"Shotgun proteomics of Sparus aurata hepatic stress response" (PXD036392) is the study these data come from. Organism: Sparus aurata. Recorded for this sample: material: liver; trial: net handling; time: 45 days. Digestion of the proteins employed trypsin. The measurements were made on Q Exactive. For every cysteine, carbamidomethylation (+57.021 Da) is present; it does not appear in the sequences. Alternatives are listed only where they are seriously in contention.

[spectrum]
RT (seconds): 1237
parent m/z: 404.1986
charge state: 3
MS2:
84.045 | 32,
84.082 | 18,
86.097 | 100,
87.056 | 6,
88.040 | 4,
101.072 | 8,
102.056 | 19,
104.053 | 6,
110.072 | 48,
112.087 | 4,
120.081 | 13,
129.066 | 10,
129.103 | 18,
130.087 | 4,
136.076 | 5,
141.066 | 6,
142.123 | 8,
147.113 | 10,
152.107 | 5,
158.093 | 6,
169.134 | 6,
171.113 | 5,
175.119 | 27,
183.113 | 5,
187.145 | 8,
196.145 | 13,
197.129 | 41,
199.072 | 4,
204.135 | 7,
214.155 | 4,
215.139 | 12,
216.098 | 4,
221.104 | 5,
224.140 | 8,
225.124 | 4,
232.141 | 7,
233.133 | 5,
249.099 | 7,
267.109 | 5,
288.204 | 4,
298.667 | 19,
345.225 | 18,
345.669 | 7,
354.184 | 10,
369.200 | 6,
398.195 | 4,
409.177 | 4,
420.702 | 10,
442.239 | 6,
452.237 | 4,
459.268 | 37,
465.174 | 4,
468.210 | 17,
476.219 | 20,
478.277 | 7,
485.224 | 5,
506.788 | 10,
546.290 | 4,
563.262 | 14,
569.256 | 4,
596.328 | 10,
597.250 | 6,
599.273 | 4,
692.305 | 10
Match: QLEDEHNGLR (prob. 0.99)
Modifications: none
Molecular formula: C49H79N17O19
Calculated mass: 1209.5738 Da
Explained intensity: 60%
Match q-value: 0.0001
Observed mass: 1209.574 Da
Matched peaks: 175.119 = y1; 288.204 = y2; 345.225 = y3; 459.268 = y4; 596.328 = y5; 298.667 = y5^2+; 420.702 = y7^2+; 485.224 = y8^2+; 158.093 = y1-NH3; 442.239 = y4-NH3; 354.184 = y6-H2O^2+; 476.219 = y8-H2O^2+; 224.140 = b2-H2O; 225.124 = b2-NH3; 468.210 = b4-H2O; 597.250 = b5-H2O; 101.072 = a1; 214.155 = a2; 398.195 = precursor-H2O^3+; 171.113 = int(GL); 249.099 = int(EH-H2O); 267.109 = int(EH); 84.045 = immonium E-H2O; 86.097 = immonium L/I; 87.056 = immonium N; 88.040 = immonium D; 102.056 = immonium E; 110.072 = immonium H; 112.087 = immonium R-NH3